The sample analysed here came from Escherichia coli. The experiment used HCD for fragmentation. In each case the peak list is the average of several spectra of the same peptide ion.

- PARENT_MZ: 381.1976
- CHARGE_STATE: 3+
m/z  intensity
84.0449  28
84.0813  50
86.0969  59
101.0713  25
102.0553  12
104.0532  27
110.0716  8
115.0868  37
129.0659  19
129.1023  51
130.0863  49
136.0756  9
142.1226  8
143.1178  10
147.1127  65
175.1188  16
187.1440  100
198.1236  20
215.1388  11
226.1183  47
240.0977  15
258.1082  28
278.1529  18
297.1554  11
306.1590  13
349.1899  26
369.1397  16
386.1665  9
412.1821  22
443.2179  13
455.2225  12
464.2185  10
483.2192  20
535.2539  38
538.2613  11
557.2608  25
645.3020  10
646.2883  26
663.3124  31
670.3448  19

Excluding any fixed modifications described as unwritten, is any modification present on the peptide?
The answer is no.

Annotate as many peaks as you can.
y1 +R 175.1188 | y2 +M 306.1590 | y3 +H 443.2179 | y4 +N 557.2608 | y5 +I 670.3448 | b2 +TI 215.1388 | a2 187.1440 | imm(E-H2O) 84.0449 | imm(L/I) 86.0969 | imm(Q) 101.0713 | imm(E) 102.0553 | imm(M) 104.0532 | imm(H) 110.0716

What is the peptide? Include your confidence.
1) TIEQINHMR [99%]

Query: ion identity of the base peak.
m/z 187.1440 represents a2, namely the first 2 residues (TI), charge 1+, minus CO.

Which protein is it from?
Protein SopA (sopA, P62556), residues 83 to 91.

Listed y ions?
y1, y2, y3, y4 and y5.